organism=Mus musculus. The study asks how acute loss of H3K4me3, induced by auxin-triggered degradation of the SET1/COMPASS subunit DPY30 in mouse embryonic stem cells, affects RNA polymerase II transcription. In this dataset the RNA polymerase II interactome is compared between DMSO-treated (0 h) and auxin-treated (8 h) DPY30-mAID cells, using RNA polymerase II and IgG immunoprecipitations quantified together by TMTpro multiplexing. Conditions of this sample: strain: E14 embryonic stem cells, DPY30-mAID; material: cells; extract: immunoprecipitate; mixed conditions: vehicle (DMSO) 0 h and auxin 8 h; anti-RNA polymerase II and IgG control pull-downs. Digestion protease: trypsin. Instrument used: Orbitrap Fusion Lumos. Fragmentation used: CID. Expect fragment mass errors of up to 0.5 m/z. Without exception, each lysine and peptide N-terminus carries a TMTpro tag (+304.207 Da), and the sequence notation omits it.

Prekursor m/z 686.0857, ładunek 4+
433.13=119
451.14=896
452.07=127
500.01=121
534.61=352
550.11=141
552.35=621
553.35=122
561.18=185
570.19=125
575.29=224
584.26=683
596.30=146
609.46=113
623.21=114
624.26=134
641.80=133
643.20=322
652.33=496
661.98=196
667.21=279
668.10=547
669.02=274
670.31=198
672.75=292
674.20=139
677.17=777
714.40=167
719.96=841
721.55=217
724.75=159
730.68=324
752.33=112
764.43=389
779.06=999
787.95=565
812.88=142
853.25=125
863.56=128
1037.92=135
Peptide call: QYANDN(deam)GVDGVWTYDDATK
Estimated confidence: 0.80
Runners-up: QYAN(deam)DNGVDGVWTYDDATK (0.10)
Too few site-determining ions to place the modification firmly.
Protein match: Immunoglobulin G-binding protein G (spg, P06654)
Position in protein: 328-346
Identified fragments (top candidate):
433.13: b1
451.14: y1
452.07: y1 M+1
552.35: y2
553.35: y2 M+1
596.30: b2
623.21: y3
641.80: b9++
652.33: y8++
667.21: b3
670.31: b10++
719.96: b11++
730.68: y10++
787.95: y11++
812.88: b12++
853.25: y5
863.56: b13++
1037.92: y16++